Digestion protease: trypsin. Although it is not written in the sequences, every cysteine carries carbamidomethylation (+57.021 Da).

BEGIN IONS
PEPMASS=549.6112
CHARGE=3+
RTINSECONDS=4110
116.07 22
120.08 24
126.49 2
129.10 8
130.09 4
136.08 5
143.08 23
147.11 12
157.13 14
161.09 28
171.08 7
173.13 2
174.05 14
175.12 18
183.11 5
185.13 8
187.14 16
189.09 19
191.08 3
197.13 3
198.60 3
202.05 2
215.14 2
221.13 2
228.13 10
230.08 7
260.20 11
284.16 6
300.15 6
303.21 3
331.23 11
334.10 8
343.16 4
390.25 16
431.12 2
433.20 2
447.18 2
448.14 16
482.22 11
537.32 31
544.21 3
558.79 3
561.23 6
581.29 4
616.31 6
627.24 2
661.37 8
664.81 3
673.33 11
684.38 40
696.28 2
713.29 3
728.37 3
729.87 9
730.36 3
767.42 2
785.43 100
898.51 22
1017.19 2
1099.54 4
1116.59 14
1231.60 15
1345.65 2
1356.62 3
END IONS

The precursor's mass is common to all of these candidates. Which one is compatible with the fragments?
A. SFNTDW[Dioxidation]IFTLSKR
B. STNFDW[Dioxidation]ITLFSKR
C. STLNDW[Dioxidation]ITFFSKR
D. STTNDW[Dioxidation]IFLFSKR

C. The b and y ions that match come to 3 for A, 6 for B, 15 for C and 6 for D.

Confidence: 90%
Marked peaks: 785.43 = y6, 684.38 = y5, 537.32 = y4, 161.09 = a2, 120.08 = imm F, 898.51 = y7, 189.09 = b2, 175.12 = y1, 390.25 = y3, 448.14 = internal NDW[Dioxidation], 187.14 = internal TL-CO, 1231.60 = y9, 1116.59 = y8, 673.33 = y10++, 228.13 = internal LN, 729.87 = y11++, 334.10 = internal DW[Dioxidation], 171.08 = b2-H2O, 230.08 = internal ND, 616.31 = y9++, 561.23 = internal LNDW[Dioxidation], 284.16 = b3-H2O, 343.16 = internal LND, 303.21 = y2, 664.81 = y10-NH3++, 558.79 = y8++, 197.13 = internal TL-H2O, 1345.65 = y10, 767.42 = y6-H2O, 215.14 = internal TL, 447.18 = internal DW[Dioxidation]I